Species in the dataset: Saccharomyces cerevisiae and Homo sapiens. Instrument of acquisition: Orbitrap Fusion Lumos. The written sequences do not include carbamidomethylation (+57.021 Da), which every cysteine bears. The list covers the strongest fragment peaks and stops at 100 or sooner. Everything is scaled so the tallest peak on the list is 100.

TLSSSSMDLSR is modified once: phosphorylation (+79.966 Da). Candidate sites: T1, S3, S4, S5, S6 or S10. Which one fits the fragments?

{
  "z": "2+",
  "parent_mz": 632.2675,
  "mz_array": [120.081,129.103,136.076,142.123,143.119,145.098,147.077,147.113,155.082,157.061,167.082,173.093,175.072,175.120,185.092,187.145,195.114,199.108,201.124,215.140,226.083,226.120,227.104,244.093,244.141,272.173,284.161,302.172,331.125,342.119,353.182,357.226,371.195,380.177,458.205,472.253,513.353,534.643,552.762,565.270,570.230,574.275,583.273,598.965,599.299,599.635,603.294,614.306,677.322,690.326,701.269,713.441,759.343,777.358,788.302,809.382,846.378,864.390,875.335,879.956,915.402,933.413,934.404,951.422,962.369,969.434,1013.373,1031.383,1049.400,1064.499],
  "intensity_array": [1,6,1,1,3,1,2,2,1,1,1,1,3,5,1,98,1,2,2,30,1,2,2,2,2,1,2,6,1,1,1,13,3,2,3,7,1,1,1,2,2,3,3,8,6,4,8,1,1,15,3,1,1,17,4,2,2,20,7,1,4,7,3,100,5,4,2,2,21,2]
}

The peptide is TLSSSSMDLS[+79.9663]R; the site is S10. Compatible with y2 at 342.119, y4 at 570.230 and y5 at 701.269: S10. Not compatible: S6. For y4 at 570.230, y5 at 701.269 and y6 at 788.302, S10 gives a match and placement on S5 gives none. Ion evidence (y5 at 701.269, y6 at 788.302 and y7 at 875.335) fits S10, not S4.

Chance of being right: 99%
What each peak is: y1 at 175.120, y2 at 342.119, y4 at 570.230, y5 at 701.269, y6 at 788.302, y7 at 875.335, y8 at 962.369, y9 at 1049.400, b2 at 215.140, b3 at 302.172, y2-H3PO4 at 244.141, y3-H3PO4 at 357.226, y4-H3PO4 at 472.253, y5-H3PO4 at 603.294, y6-H3PO4 at 690.326, y7-H3PO4 at 777.358, y8-H3PO4 at 864.390, y9-H3PO4 at 951.422, y9-H2O at 1031.383, y10-H3PO4 at 1064.499, b3-H2O at 284.161, b4-H2O at 371.195, a2 at 187.145, internal-SS-CO at 147.077, internal-SS-H2O at 157.061, internal-SS at 175.072, internal-LS at 201.124